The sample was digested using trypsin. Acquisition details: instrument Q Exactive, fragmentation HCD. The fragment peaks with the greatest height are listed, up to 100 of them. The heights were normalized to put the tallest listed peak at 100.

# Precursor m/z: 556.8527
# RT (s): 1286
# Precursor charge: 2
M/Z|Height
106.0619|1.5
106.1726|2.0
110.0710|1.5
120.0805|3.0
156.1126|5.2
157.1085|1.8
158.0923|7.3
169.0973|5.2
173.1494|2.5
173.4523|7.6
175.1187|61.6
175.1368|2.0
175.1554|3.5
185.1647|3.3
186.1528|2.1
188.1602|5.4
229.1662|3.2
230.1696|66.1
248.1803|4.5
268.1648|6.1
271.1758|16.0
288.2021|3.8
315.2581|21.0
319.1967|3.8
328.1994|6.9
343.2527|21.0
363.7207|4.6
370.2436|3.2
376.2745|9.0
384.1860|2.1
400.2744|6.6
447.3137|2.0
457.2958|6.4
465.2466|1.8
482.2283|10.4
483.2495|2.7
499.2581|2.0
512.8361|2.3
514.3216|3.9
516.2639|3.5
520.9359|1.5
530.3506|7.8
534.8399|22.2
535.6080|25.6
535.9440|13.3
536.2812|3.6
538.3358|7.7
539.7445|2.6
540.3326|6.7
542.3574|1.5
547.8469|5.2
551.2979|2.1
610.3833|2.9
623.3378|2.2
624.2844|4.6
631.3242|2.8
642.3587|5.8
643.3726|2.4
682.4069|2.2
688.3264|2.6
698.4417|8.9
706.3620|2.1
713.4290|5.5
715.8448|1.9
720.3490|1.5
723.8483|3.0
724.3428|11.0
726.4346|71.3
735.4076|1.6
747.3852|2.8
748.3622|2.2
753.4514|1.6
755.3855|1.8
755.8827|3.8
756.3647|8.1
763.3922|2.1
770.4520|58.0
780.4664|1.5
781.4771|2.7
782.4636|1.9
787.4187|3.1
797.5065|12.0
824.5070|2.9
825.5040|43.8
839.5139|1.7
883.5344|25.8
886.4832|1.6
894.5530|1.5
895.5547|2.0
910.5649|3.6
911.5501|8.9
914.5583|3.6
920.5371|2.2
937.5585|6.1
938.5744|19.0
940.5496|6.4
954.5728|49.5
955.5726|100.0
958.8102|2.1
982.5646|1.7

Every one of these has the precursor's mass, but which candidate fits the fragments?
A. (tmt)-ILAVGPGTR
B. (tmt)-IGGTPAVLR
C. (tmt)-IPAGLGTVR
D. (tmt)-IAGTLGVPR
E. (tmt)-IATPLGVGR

Best fit: B
b and y ions that find a matching peak: 4 for A, 9 for B, 5 for C, 5 for D and 4 for E.

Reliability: 98%
Explained peaks: y1-H2O = 157.11, y1-NH3 = 158.09, y1 = 175.12, intact tag = 230.17, internal PAV = 268.16, y2-NH3 = 271.18, y2 = 288.20, a1 = 315.26, b1 = 343.25, y3-NH3 = 370.24, b2 = 400.27, b3 = 457.30, y5-NH3 = 538.34, b4-H2O = 540.33, parent-H2O++ = 547.85, a6 = 698.44, y7 = 713.43, b6 = 726.43, y8 = 770.45, a7 = 797.51, b7 = 825.50